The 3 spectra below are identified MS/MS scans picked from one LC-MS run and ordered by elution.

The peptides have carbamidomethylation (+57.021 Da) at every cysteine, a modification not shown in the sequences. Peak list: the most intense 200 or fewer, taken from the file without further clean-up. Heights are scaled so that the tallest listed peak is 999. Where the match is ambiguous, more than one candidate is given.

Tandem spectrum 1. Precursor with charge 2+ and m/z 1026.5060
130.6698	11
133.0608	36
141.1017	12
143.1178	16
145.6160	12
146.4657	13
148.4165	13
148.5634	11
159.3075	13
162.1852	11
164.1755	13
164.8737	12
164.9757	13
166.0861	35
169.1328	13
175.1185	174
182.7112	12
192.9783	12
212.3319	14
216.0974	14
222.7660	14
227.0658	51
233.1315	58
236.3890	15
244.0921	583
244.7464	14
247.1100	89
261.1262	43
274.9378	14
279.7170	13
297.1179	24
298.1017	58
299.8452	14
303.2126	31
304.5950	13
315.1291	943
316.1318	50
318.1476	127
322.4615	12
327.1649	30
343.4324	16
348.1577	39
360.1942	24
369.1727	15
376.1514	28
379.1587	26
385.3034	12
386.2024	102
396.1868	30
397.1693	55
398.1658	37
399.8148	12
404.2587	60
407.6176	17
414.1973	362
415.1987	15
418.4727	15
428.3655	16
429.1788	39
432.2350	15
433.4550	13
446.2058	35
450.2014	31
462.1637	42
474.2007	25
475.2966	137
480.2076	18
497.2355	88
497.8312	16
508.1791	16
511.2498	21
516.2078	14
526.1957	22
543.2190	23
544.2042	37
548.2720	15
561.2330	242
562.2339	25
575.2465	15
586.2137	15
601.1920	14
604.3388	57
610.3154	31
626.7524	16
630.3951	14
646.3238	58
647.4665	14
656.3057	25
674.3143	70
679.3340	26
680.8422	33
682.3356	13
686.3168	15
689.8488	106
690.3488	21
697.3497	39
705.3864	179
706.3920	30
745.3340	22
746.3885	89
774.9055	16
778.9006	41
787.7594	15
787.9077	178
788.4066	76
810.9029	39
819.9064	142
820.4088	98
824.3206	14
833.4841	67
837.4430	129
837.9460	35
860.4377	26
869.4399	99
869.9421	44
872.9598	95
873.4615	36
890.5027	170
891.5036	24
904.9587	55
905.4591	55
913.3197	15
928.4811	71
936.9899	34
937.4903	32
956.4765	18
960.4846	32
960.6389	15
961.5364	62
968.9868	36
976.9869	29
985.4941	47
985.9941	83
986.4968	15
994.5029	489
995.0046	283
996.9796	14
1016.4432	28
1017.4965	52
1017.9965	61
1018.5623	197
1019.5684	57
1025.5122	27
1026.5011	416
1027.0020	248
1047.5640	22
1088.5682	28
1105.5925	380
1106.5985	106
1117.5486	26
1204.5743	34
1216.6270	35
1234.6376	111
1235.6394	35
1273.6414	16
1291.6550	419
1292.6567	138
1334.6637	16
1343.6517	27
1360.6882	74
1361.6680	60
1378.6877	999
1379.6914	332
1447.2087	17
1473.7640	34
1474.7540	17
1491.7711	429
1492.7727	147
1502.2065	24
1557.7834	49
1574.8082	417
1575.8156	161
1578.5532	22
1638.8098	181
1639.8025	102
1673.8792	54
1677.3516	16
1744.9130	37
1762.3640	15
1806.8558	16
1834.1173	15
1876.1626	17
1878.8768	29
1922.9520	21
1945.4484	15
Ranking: {"DQAVM[+15.9949]ISGESGAGKTEATKR": "near certain"}
Calculated monoisotopic mass: 2050.9953 Da
Fragment ions:
175.1185: y_1
303.2126: y_2
404.2587: y_3
475.2966: y_4
604.3388: y_5
705.3864: y_6
833.4841: y_7
890.5027: y_8
961.5364: y_9
1018.5623: y_10
1105.5925: y_11
1234.6376: y_12
1291.6550: y_13
1378.6877: y_14
689.8488: y_14++
1491.7711: y_15
746.3885: y_15++
1638.8098: y_16
819.9064: y_16++
869.4399: y_17++
904.9587: y_18++
968.9868: y_19++
244.0921: b_2
315.1291: b_3
414.1973: b_4
561.2330: b_5
674.3143: b_6
1088.5682: y_11-NH3
1216.6270: y_12-H2O
1273.6414: y_13-H2O
1360.6882: y_14-H2O
1361.6680: y_14-NH3
680.8422: y_14-H2O++
1473.7640: y_15-H2O
1574.8082: y_16-CH4SO
787.9077: y_16-CH4SO++
810.9029: y_16-H2O++
1673.8792: y_17-CH4SO
837.4430: y_17-CH4SO++
860.4377: y_17-H2O++
1744.9130: y_18-CH4SO
872.9598: y_18-CH4SO++
936.9899: y_19-CH4SO++
227.0658: b_2-NH3
297.1179: b_3-H2O
298.1017: b_3-NH3
396.1868: b_4-H2O
397.1693: b_4-NH3
497.2355: b_5-CH4SO
543.2190: b_5-H2O
544.2042: b_5-NH3
610.3154: b_6-CH4SO
656.3057: b_6-H2O
697.3497: b_7-CH4SO
216.0974: a_2
386.2024: a_4
646.3238: a_6
994.5029: p-CH4SO++
1017.4965: p-H2O++
1026.5011: p++
233.1315: int(M[+15.9949]I-CO)
247.1100: int(VM[+15.9949])
261.1262: int(M[+15.9949]I)
318.1476: int(AVM[+15.9949])
348.1577: int(M[+15.9949]IS)
360.1942: int(VM[+15.9949]I)
446.2058: int(QAVM[+15.9949])
316.1318: b_3 13C
415.1987: b_4 13C
562.2339: b_5 13C
690.3488: y_14++ 13C
706.3920: y_6 13C
788.4066: y_16-CH4SO++ 13C
820.4088: y_16++ 13C
837.9460: y_17-CH4SO++ 13C
869.9421: y_17++ 13C
873.4615: y_18-CH4SO++ 13C
891.5036: y_8 13C
905.4591: y_18++ 13C
937.4903: y_19-CH4SO++ 13C
995.0046: p-CH4SO++ 13C
1017.9965: p-H2O++ 13C
1019.5684: y_10 13C
1027.0020: p++ 13C
1106.5985: y_11 13C
1235.6394: y_12 13C
1292.6567: y_13 13C
1379.6914: y_14 13C
1492.7727: y_15 13C
1575.8156: y_16-CH4SO 13C
1639.8025: y_16 13C

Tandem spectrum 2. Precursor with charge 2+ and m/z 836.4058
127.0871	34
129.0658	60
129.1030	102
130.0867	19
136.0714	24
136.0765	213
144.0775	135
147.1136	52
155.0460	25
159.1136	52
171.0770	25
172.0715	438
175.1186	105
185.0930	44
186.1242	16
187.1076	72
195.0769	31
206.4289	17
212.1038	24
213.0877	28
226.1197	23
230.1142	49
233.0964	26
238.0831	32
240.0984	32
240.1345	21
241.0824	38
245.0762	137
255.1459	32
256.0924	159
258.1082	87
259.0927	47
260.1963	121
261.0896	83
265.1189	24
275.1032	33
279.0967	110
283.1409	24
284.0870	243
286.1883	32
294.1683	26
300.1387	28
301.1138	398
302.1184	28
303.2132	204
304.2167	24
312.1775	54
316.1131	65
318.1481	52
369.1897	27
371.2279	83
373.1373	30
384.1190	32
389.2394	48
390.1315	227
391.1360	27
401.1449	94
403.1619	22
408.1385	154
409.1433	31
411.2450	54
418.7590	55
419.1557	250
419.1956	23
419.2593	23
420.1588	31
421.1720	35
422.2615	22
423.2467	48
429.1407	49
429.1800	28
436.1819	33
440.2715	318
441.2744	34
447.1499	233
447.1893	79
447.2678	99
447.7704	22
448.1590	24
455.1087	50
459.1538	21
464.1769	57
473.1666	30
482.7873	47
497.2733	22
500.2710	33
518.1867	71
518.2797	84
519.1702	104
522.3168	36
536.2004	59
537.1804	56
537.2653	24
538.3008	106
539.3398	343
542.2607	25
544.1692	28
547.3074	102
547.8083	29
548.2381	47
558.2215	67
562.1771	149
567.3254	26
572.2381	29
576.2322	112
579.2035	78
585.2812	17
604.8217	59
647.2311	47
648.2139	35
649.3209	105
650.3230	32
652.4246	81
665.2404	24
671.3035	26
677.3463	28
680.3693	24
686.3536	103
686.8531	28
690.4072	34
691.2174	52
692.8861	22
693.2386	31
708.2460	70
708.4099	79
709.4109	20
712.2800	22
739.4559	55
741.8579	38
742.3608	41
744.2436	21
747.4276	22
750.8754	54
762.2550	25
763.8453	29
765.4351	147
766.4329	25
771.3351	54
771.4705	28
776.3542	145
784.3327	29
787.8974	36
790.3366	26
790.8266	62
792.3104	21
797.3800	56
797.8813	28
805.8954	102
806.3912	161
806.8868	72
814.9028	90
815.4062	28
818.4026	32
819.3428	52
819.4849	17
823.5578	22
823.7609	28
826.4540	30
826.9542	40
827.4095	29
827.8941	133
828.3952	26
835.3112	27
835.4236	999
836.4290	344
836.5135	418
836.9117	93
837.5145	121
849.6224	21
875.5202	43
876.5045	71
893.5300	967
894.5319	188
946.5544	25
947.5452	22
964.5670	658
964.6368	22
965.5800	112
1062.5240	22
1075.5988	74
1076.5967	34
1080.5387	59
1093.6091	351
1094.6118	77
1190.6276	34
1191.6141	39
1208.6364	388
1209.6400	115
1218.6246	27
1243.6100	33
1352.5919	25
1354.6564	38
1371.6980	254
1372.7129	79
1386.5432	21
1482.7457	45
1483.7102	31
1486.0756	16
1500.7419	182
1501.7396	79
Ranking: {"[+43.0058]-QEYDEAGPSIVHRK": "near certain"}
Calculated monoisotopic mass: 1670.8012 Da
Fragment ions:
147.1136: y_1
303.2132: y_2
440.2715: y_3
539.3398: y_4
652.4246: y_5
739.4559: y_6
418.7590: y_7++
893.5300: y_8
447.2678: y_8++
964.5670: y_9
482.7873: y_9++
1093.6091: y_10
547.3074: y_10++
1208.6364: y_11
604.8217: y_11++
1371.6980: y_12
686.3536: y_12++
1500.7419: y_13
750.8754: y_13++
172.0715: b_1
301.1138: b_2
464.1769: b_3
579.2035: b_4
708.2460: b_5
129.1030: y_1-H2O
130.0867: y_1-NH3
286.1883: y_2-NH3
422.2615: y_3-H2O
423.2467: y_3-NH3
522.3168: y_4-NH3
819.4849: y_7-NH3
875.5202: y_8-H2O
876.5045: y_8-NH3
946.5544: y_9-H2O
947.5452: y_9-NH3
1075.5988: y_10-H2O
538.3008: y_10-H2O++
1190.6276: y_11-H2O
1191.6141: y_11-NH3
677.3463: y_12-H2O++
1483.7102: y_13-NH3
742.3608: y_13-NH3++
284.0870: b_2-NH3
447.1499: b_3-NH3
562.1771: b_4-NH3
691.2174: b_5-NH3
762.2550: b_6-NH3
144.0775: a_1
436.1819: a_3
827.8941: p-NH3++
129.0658: int(AG)
185.0930: int(PS)
226.1197: int(AGP)
240.0984: int(EAG-H2O)
245.0762: int(DE)
258.1082: int(EAG)
279.0967: int(YD)
294.1683: int(HR)
316.1131: int(DEA)
373.1373: int(DEAG)
390.1315: int(EYD-H2O)
408.1385: int(EYD)
537.1804: int(EYDE)
690.4072: int(PSIVHR)
136.0765: Imm-Y
302.1184: b_2 13C
304.2167: y_2 13C
391.1360: int(EYD-H2O) 13C
409.1433: int(EYD) 13C
419.2593: y_7++ 13C
441.2744: y_3 13C
447.7704: y_8++ 13C
547.8083: y_10++ 13C
686.8531: y_12++ 13C
828.3952: p-NH3++ 13C
894.5319: y_8 13C
1076.5967: y_10-H2O 13C
1094.6118: y_10 13C
1209.6400: y_11 13C
1372.7129: y_12 13C
1501.7396: y_13 13C

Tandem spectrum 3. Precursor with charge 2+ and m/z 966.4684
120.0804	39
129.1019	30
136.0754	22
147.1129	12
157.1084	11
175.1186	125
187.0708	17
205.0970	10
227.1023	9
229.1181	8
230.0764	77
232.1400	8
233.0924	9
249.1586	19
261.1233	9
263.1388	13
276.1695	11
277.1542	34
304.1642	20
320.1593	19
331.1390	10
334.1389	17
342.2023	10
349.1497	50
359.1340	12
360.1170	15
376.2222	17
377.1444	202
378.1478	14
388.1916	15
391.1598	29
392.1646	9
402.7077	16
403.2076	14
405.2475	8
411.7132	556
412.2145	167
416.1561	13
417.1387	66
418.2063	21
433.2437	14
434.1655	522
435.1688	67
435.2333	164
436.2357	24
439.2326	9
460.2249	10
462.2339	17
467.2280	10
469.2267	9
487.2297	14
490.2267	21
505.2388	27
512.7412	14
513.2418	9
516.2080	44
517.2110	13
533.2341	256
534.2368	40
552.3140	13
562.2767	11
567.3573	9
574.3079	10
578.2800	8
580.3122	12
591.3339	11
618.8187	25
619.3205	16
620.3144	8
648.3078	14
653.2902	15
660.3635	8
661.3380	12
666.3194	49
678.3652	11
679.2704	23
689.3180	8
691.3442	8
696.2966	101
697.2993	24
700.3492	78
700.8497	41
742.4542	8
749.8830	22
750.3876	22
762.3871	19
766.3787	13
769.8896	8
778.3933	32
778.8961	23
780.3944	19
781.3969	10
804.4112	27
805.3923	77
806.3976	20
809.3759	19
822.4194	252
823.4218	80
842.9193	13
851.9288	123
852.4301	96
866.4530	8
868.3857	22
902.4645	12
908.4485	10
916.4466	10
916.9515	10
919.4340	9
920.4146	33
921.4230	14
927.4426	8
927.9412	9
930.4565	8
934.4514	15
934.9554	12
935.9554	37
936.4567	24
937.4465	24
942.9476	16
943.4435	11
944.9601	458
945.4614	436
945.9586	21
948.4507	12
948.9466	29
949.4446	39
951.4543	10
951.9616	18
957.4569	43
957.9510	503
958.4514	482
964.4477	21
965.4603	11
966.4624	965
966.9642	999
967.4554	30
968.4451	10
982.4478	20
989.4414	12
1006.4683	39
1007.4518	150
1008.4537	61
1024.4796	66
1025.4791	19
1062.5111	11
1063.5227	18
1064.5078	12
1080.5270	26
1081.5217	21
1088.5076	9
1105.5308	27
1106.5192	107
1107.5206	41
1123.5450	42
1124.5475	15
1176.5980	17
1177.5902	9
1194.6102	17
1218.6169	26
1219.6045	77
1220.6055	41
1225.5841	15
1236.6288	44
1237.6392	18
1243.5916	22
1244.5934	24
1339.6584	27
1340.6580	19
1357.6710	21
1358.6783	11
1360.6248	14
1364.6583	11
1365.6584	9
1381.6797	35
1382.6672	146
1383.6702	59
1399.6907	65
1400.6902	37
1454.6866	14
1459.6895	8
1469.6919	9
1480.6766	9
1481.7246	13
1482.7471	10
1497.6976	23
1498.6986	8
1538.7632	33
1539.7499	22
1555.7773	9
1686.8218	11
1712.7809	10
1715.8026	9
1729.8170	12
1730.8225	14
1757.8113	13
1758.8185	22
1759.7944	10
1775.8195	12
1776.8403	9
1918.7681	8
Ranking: {"[+43.0058]-GEFGVYLVSDGSSRPYR": "near certain"}
Calculated monoisotopic mass: 1930.9173 Da
Fragment ions:
175.1186: y_1
435.2333: y_3
591.3339: y_4
678.3652: y_5
822.4194: y_7
937.4465: y_8
469.2267: y_8++
1024.4796: y_9
512.7412: y_9++
1123.5450: y_10
562.2767: y_10++
1236.6288: y_11
618.8187: y_11++
1399.6907: y_12
700.3492: y_12++
749.8830: y_13++
1555.7773: y_14
778.3933: y_14++
851.9288: y_15++
916.4466: y_16++
230.0764: b_2
377.1444: b_3
434.1655: b_4
533.2341: b_5
696.2966: b_6
809.3759: b_7
908.4485: b_8
1497.6976: b_14
1757.8113: b_16
157.1084: y_1-H2O
418.2063: y_3-NH3
574.3079: y_4-NH3
661.3380: y_5-NH3
804.4112: y_7-H2O
805.3923: y_7-NH3
919.4340: y_8-H2O
920.4146: y_8-NH3
460.2249: y_8-H2O++
1006.4683: y_9-H2O
1007.4518: y_9-NH3
1105.5308: y_10-H2O
1106.5192: y_10-NH3
1218.6169: y_11-H2O
1219.6045: y_11-NH3
1381.6797: y_12-H2O
1382.6672: y_12-NH3
691.3442: y_12-H2O++
1481.7246: y_13-NH3
1538.7632: y_14-NH3
842.9193: y_15-H2O++
359.1340: b_3-H2O
416.1561: b_4-H2O
1480.6766: b_14-NH3
349.1497: a_3
505.2388: a_5
1469.6919: a_14
1729.8170: a_16
957.4569: p-H2O++
957.9510: p-NH3++
966.4624: p++
205.0970: int(FG)
249.1586: int(YL-CO)
261.1233: int(PY)
263.1388: int(VY)
277.1542: int(YL)
304.1642: int(FGV)
320.1593: int(GVY)
334.1389: int(EFG)
376.2222: int(VYL)
388.1916: int(GSSR)
433.2437: int(GVYL)
467.2280: int(FGVY)
120.0804: Imm-F
136.0754: Imm-Y
378.1478: b_3 13C
435.1688: b_4 13C
436.2357: y_3 13C
513.2418: y_9++ 13C
534.2368: b_5 13C
619.3205: y_11++ 13C
697.2993: b_6 13C
700.8497: y_12++ 13C
750.3876: y_13++ 13C
778.8961: y_14++ 13C
806.3976: y_7-NH3 13C
823.4218: y_7 13C
852.4301: y_15++ 13C
916.9515: y_16++ 13C
921.4230: y_8-NH3 13C
958.4514: p-NH3++ 13C
966.9642: p++ 13C
1008.4537: y_9-NH3 13C
1025.4791: y_9 13C
1107.5206: y_10-NH3 13C
1124.5475: y_10 13C
1220.6055: y_11-NH3 13C
1237.6392: y_11 13C
1383.6702: y_12-NH3 13C
1400.6902: y_12 13C
1498.6986: b_14 13C
1730.8225: a_16 13C
1758.8185: b_16 13C

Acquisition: Sample organism: Homo sapiens. Sample details: clinical group: histologically normal; time: fetal; material: heart; extract: basic reversed-phase peptide fractionation; method: basic reversed-phase fractionation, LTQ Orbitrap Elite; fraction: 05. Protease: trypsin. Ion dissociation was performed by HCD.